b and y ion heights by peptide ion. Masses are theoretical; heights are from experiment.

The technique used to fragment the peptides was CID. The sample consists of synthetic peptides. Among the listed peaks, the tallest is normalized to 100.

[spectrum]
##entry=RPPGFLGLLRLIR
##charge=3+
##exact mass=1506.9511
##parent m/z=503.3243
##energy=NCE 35
idx	MZ	relative abundance (%)	label
1	175.119	9	y1
2	176.111	1	b3 2+
3	201.147	4	y3 2+
4	204.621	1	b4 2+
5	254.161	1	b2
6	278.156	1	b5 2+
7	279.198	1	y4 2+
8	288.203	3	y2
9	334.698	2	b6 2+
10	335.740	1	y5 2+
11	351.214	1	b3
12	363.208	3	b7 2+
13	392.282	1	y6 2+
14	401.287	6	y3
15	408.235	3	b4
16	419.750	4	b8 2+
17	477.335	4	y8 2+
18	550.869	1	y9 2+
19	554.343	9	b10 2+
20	555.304	10	b5
21	557.388	1	y4
22	579.380	4	y10 2+
23	610.885	8	b11 2+
24	627.906	23	y11 2+
25	667.427	41	b12 2+
26	668.388	13	b6
27	670.472	1	y5
28	676.432	100	y12 2+
29	725.409	35	b7
30	838.493	5	b8
31	840.578	1	y7
32	951.577	1	b9
33	953.662	1	y8
34	1107.679	1	b10
35	1157.752	1	y10
36	1254.804	1	y11

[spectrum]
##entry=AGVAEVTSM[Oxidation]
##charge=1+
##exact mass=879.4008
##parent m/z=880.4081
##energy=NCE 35
idx	MZ	relative abundance (%)	label
1	253.085	4	y2
2	299.171	7	b4
3	354.133	24	y3
4	428.214	29	b5
5	453.201	37	y4
6	527.282	100	b6
7	582.244	23	y5
8	628.330	79	b7
9	653.281	24	y6
10	715.362	68	b8
11	752.349	6	y7
12	809.371	1	y8

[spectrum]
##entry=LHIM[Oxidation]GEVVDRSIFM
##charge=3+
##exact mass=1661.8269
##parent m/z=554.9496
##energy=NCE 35
idx	MZ	relative abundance (%)	label
1	251.150	1	b2
2	256.138	1	b4 2+
3	284.649	1	b5 2+
4	297.127	41	y2
5	327.176	1	y5 2+
6	349.171	2	b6 2+
7	364.234	1	b3
8	384.689	2	y6 2+
9	398.705	8	b7 2+
10	410.211	2	y3
11	434.223	10	y7 2+
12	448.239	10	b8 2+
13	483.758	3	y8 2+
14	497.243	4	y4
15	505.752	8	b9 2+
16	511.270	2	b4
17	548.279	1	y9 2+
18	568.291	1	b5
19	583.803	7	b10 2+
20	627.319	6	b11 2+
21	650.307	1	y11 2+
22	653.344	2	y5
23	683.861	96	b12 2+
24	697.334	4	b6
25	706.849	1	y12 2+
26	757.395	100	b13 2+
27	768.371	10	y6
28	775.379	1	y13 2+
29	796.402	8	b7
30	867.439	6	y7
31	895.471	1	b8
32	966.508	1	y8
33	1010.498	1	b9
34	1166.599	1	b10

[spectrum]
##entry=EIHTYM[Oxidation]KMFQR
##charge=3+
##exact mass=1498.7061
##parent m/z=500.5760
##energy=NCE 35
idx	MZ	relative abundance (%)	label
1	175.119	7	y1
2	241.124	1	b4 2+
3	243.134	7	b2
4	291.147	18	y4 2+
5	303.178	8	y2
6	355.194	8	y5 2+
7	380.193	14	b3
8	396.173	3	b6 2+
9	428.712	17	y6 2+
10	450.246	57	y3
11	460.221	6	b7 2+
12	481.241	13	b4
13	510.244	31	y7 2+
14	525.741	5	b8 2+
15	560.768	92	y8 2+
16	581.286	37	y4
17	599.275	3	b9 2+
18	629.297	100	y9 2+
19	644.304	4	b5
20	663.305	3	b10 2+
21	709.381	9	y5
22	791.339	7	b6
23	856.417	1	y6
24	919.434	7	b7
25	1050.475	1	b8
26	1120.528	1	y8
27	1197.543	1	b9

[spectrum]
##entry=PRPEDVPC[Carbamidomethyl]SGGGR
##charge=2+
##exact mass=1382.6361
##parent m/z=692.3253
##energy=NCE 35
idx	MZ	relative abundance (%)	label
1	232.140	1	y2
2	254.161	20	b2
3	289.162	1	y3
4	297.127	1	y6 2+
5	346.183	1	y4
6	351.214	1	b3
7	395.187	1	y8 2+
8	433.215	3	y5
9	476.221	1	b8 2+
10	480.257	8	b4
11	517.222	1	y10 2+
12	519.737	1	b9 2+
13	548.248	1	b10 2+
14	565.748	2	y11 2+
15	593.246	2	y6
16	595.283	96	b5
17	605.269	1	b12 2+
18	643.799	7	y12 2+
19	694.352	1	b6
20	789.367	100	y8
21	791.405	2	b7
22	904.394	14	y9
23	951.435	1	b8
24	1033.437	1	y10
25	1038.467	1	b9
26	1095.489	1	b10
27	1130.490	52	y11
28	1152.510	1	b11
29	1209.532	3	b12

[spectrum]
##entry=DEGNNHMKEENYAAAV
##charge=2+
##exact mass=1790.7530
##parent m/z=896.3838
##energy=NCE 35
idx	MZ	relative abundance (%)	label
1	260.160	1	y3
2	302.098	1	b3
3	331.198	1	y4
4	416.141	1	b4
5	494.261	1	y5
6	497.746	1	y9 2+
7	528.214	2	b9 2+
8	530.184	1	b5
9	563.266	2	y10 2+
10	608.304	2	y6
11	667.243	5	b6
12	688.817	1	y12 2+
13	731.289	9	b12 2+
14	737.346	3	y7
15	745.838	2	y13 2+
16	766.807	23	b13 2+
17	774.349	7	y14 2+
18	798.284	12	b7
19	802.326	39	b14 2+
20	837.844	100	b15 2+
21	838.870	21	y15 2+
22	866.389	6	y8
23	926.378	4	b8
24	994.484	4	y9
25	1055.421	3	b9
26	1125.525	4	y10
27	1184.464	5	b10
28	1262.583	2	y11
29	1298.507	4	b11
30	1376.626	1	y12
31	1461.570	4	b12
32	1532.607	1	b13

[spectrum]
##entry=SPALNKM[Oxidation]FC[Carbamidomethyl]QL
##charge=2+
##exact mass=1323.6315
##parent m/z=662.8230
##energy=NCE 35
idx	MZ	relative abundance (%)	label
1	185.092	1	b2
2	256.129	26	b3
3	260.160	13	y2
4	306.179	1	b6 2+
5	369.213	21	b4
6	420.191	20	y3
7	453.231	3	b8 2+
8	478.720	3	y7 2+
9	483.256	19	b5
10	533.246	11	b9 2+
11	535.262	5	y8 2+
12	567.260	9	y4
13	570.781	16	y9 2+
14	597.276	100	b10 2+
15	611.351	16	b6
16	619.307	14	y10 2+
17	714.295	9	y5
18	758.387	10	b7
19	842.390	25	y6
20	905.455	34	b8
21	956.433	58	y7
22	1065.486	43	b9
23	1069.517	20	y8
24	1140.554	8	y9
25	1193.544	1	b10